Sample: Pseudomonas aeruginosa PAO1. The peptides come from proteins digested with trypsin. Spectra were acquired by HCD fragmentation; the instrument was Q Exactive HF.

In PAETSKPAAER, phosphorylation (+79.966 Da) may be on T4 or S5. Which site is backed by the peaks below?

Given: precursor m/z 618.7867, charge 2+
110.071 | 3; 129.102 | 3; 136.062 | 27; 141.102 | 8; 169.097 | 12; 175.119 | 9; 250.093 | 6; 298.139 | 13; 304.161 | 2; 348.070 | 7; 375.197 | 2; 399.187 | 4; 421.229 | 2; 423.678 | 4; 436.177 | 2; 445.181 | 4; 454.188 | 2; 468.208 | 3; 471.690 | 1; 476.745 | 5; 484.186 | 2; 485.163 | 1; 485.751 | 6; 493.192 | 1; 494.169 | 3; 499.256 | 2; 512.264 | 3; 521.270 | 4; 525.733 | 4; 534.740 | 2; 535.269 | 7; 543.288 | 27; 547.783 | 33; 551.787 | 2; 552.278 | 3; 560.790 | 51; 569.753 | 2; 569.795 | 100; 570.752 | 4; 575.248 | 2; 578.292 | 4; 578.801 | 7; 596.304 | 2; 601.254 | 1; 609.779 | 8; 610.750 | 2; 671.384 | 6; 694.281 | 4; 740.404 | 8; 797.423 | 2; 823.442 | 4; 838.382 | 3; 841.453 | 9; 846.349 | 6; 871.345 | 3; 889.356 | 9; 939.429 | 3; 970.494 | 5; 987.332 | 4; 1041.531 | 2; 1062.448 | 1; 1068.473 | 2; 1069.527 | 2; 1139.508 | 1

The modification lies on S5, hence PAETS[+79.9663]KPAAER. b4 at 399.187 and y7 at 838.382 will fit S5 but will not fit T4.

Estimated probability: 99%
Matched peaks: a2 141.10 | b2 169.10 | y1 175.12 | b3 298.14 | y2 304.16 | y3 375.20 | b4 399.19 | y8-H3PO4(2+) 421.23 | b5-H3PO4 468.21 | y9-H3PO4(2+) 485.75 | y10-H3PO4(2+) 521.27 | y9-H2O(2+) 525.73 | y9(2+) 534.74 | y5 543.29 | parent-H3PO4(2+) 569.80 | b6-H3PO4 596.30 | parent-H2O(2+) 609.78 | y6 671.38 | b6 694.28 | y7-H3PO4 740.40 | y7 838.38 | y8-H3PO4 841.45 | y8 939.43 | y9-H3PO4 970.49 | y10-H3PO4 1041.53 | b10 1062.45 | y9 1068.47 | y10 1139.51